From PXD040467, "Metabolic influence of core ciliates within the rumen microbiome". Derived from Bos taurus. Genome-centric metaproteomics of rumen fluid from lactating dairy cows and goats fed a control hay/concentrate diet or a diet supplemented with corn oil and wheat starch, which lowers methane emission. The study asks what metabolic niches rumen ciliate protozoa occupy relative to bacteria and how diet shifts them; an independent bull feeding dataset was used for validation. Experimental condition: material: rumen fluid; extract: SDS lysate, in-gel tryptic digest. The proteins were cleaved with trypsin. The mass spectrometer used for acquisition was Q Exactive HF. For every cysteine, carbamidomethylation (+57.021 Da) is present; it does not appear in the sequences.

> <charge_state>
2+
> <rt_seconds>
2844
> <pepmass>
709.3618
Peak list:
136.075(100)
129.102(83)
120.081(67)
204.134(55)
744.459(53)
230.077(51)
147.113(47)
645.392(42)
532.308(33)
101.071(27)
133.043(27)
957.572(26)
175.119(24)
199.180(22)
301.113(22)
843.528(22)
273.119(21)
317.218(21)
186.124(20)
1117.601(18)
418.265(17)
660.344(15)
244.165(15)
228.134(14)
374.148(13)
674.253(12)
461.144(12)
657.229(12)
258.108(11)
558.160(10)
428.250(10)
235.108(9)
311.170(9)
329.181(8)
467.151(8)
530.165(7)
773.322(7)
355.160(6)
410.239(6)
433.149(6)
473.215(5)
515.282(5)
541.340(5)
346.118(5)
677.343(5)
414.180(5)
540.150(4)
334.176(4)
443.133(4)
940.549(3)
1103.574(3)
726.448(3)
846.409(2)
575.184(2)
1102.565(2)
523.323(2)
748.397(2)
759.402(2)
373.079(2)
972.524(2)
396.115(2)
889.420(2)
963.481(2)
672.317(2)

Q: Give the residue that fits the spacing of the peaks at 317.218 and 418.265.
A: Here the gap is 101.047, a match for threonine (T) with its residue mass of 101.048.

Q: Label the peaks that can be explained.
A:
147.11 → y1
204.13 → y2
317.22 → y3
418.27 → y4
532.31 → y5
645.39 → y6
744.46 → y7
843.53 → y8
957.57 → y9
1117.60 → y10
230.08 → b3
301.11 → b4
461.14 → b5
575.18 → b6
674.25 → b7
773.32 → b8
129.10 → y1-H2O
186.12 → y2-H2O
515.28 → y5-NH3
726.45 → y7-H2O
940.55 → y9-NH3
443.13 → b5-H2O
558.16 → b6-NH3
657.23 → b7-NH3
273.12 → a4
433.15 → a5
228.13 → int(IN)
311.17 → int(INT-H2O)
329.18 → int(INT)
346.12 → int(ACN)
374.15 → int(CNV)
428.25 → int(VINT)
473.22 → int(CNVV)
133.04 → imm C(cam)

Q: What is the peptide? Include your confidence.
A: N[Deamidated]GGACNVVINTLGK
Confidence in the match: 99%

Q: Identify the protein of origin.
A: Polymeric immunoglobulin receptor (PIGR, P81265), residues 275 to 288.

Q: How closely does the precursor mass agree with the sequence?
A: From the calculated m/z, 709.3588, an error of +4.2 ppm follows.